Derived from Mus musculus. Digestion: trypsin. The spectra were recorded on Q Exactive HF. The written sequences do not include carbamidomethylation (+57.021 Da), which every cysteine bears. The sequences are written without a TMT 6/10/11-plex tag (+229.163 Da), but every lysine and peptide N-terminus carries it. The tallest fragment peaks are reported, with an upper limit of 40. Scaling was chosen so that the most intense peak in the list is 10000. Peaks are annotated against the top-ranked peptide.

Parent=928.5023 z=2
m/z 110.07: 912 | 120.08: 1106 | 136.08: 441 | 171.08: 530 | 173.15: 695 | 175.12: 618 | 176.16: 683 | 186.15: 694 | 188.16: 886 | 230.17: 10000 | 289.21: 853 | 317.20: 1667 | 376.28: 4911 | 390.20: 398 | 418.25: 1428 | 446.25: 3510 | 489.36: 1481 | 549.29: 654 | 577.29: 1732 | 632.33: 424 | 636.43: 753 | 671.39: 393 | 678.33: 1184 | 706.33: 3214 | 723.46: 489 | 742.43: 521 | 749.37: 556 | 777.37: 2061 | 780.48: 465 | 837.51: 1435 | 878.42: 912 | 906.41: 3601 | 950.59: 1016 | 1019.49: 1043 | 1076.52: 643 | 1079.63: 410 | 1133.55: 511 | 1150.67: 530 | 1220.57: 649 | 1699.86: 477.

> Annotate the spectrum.
376.28 y1, 489.36 y2, 636.43 y3, 723.46 y4, 780.48 y5, 837.51 y6, 950.59 y7, 1079.63 y8, 1150.67 y9, 317.20 b1, 446.25 b2, 577.29 b3, 706.33 b4, 777.37 b5, 906.41 b6, 1019.49 b7, 1076.52 b8, 1133.55 b9, 1220.57 b10, 289.21 a1, 418.25 a2, 549.29 a3, 678.33 a4, 749.37 a5, 878.42 a6, 120.08 immonium F, 230.17 whole tag

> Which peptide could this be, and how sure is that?
  SEMEAELGGSFIK (prob. 0.99)